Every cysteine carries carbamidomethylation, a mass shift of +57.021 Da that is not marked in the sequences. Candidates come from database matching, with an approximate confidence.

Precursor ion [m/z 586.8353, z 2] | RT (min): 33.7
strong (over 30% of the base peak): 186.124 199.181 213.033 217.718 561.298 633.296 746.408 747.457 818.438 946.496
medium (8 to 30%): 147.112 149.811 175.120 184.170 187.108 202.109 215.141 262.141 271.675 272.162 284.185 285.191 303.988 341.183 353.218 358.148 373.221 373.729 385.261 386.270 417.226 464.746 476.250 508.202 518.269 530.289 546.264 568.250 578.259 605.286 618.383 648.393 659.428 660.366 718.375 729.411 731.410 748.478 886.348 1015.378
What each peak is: 175.120 = y1, 373.221 = y3, 561.298 = y5, 660.366 = y6, 731.410 = y7, 818.438 = y8, 946.496 = y9, 530.289 = y10 2+, 464.746 = y9-H2O 2+, 199.181 = a2
Peptide matches:
1) LIQSAVSTPTR, confident
Modified residues: none; Molecular formula: C50H89N15O17; Precursor mass error: -0.0 ppm; Share of listed intensity explained: 22%; Observed mass: 1171.656 Da; Order not fixed by the main ion series: S7-T8, P9-T10

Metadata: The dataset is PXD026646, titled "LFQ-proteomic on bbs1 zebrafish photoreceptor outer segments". Source organism: Danio rerio. Sample details: material: photoreceptor outer segments (retina); genotype: bbs1 knockout; time: adult, 5 months; extract: sucrose gradient enriched outer segments. The digestion used trypsin. Instrument: Q Exactive HF; fragmentation: HCD.